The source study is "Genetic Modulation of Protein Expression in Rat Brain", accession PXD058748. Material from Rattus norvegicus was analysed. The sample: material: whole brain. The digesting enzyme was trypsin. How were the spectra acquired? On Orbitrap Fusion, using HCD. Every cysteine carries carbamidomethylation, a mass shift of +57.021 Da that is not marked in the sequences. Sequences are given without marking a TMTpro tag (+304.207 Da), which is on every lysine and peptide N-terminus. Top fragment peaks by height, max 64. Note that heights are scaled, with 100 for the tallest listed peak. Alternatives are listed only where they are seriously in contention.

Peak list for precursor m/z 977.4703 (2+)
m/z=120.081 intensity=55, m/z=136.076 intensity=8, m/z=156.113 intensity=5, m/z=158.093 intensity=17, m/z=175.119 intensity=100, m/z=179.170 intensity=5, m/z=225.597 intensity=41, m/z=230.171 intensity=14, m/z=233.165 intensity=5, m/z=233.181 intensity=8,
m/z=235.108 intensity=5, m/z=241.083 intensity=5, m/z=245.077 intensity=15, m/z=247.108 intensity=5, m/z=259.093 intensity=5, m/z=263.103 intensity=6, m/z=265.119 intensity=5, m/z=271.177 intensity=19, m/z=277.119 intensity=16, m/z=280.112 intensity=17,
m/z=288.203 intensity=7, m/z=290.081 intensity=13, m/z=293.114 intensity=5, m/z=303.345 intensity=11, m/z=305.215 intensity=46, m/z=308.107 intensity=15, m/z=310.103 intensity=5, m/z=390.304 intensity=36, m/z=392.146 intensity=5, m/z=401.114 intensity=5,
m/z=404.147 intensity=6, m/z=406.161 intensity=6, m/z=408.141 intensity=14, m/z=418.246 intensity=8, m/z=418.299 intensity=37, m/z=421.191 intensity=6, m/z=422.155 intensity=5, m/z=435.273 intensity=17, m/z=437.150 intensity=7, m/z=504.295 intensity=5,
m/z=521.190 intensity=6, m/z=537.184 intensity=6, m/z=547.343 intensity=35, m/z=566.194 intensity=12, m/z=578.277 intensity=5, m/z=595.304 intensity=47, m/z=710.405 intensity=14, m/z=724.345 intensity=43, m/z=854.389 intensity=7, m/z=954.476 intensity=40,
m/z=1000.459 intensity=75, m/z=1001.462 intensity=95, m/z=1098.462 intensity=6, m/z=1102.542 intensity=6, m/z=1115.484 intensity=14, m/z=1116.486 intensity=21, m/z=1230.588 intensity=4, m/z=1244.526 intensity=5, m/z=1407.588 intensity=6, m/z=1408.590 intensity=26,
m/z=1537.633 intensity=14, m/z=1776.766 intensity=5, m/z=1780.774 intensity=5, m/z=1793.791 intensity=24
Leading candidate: IEYEDFEECFLR
Conf.: confident
Modified residues: only the fixed ones; Formula: C82[13C]7H129N17[15N]2O28S; Calculated monoisotopic mass: 1952.9151 Da; Matched intensity: 72%; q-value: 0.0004; Precursor neutral mass: 1952.926 Da
Marked peaks:
- 175.119: y1
- 1000.459: y7
- 120.081: Imm-F
- 595.304: y4
- 305.215: whole tag
- 724.345: y5
- 954.476: b5
- 418.299: b1
- 390.304: a1
- 547.343: b2
- 271.177: y2-17
- 280.112: internal CF-28
- 435.273: y3
- 158.093: y1-17
- 277.119: internal FE
- 245.077: internal ED
- 308.107: internal CF
- 1115.484: y8
- 408.141: internal YED
- 710.405: b3
- 290.081: internal EC
- 566.194: internal FEEC
- 136.076: Imm-Y
- 418.246: y3-17
- 437.150: internal ECF
- 288.203: y2
- 404.147: internal EYE-18
- 421.191: internal CFL
- 263.103: internal DF
- 406.161: internal FEE
- 1098.462: y8-17
- 537.184: internal EYED
- 521.190: internal EDFE
- 1407.588: y10
- 578.277: y4-17
- 392.146: internal EDF
- 1244.526: y9
- 422.155: internal EYE
- 235.108: internal DF-28
- 259.093: internal EE
- 241.083: internal EE-18
- 265.119: internal EY-28
- 293.114: internal EY
- 1230.588: b7